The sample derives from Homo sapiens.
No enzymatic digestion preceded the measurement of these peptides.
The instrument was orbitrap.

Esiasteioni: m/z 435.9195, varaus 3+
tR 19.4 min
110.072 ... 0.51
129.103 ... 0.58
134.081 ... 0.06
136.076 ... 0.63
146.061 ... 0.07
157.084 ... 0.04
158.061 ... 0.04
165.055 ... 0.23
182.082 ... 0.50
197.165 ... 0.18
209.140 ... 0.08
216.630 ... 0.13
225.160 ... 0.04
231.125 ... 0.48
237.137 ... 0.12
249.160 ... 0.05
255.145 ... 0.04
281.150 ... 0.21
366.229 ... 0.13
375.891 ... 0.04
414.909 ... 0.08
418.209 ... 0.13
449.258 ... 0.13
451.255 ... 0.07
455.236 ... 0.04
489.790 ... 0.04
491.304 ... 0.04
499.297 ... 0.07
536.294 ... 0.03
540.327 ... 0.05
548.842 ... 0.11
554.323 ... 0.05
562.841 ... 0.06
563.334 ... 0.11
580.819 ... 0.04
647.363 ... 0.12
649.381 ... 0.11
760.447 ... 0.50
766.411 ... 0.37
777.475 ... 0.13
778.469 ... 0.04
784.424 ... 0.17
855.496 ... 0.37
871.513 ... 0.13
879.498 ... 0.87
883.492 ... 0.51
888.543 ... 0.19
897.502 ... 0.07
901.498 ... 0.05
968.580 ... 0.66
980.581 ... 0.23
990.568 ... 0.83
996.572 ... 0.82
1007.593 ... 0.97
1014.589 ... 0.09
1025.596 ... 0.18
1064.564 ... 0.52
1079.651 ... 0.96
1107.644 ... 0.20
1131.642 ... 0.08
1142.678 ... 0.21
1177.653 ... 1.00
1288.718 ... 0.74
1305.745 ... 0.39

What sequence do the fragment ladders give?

A precursor at m/z 435.9195 with charge 3+ means a neutral mass of 1304.737 Da.

y series, reading in from the C-terminus, initial value water plus a proton (19.018):
y1 182.082: +163.064 = Y
y2 281.150: +99.068 = V
y3 418.209: +137.059 = H
y 901.498: +483.289 = a gap that this step does not resolve
y 1064.564: +163.066 = Y
y 1177.653: +113.089 = L/I
What remains between the final y ion and the whole peptide (MH+)? 128.09 = K

b series, N-terminal residue first, counted from a proton (1.007):
b 760.447: +759.440 = a gap that this step does not resolve
b 888.543: +128.096 = K
b 1025.596: +137.053 = H
What remains between the final b ion and the whole peptide (MH+, less water)? 262.14 = a gap that fits V + Y (order open)

The complement of y 901.498 lies 355.19 from b 760.447: a gap that this step does not resolve

From these steps alone: KLY(355.19 Da)KHVY. Any L could be I.

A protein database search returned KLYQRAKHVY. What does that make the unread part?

QRA accounts for the 355.19 gap (calc. 355.197).
The whole peptide comes to 1304.735 Da, against 1304.737 measured.

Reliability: 99%
Annotated peaks: 1177.653 -> y9, 1007.593 -> b8-H2O, 136.076 -> Y immonium, 1064.564 -> y8, 110.072 -> H immonium, 760.447 -> b6, 182.082 -> y1, 1305.745 -> p, 281.150 -> y2, 1107.644 -> b9-NH3, 888.543 -> b7, 1025.596 -> b8, 871.513 -> b7-NH3, 418.209 -> y3, 451.255 -> y7(2+), 562.841 -> b9(2+), 554.323 -> b9-NH3(2+), 901.498 -> y7, 580.819 -> y9-NH3(2+), 225.160 -> b2-NH3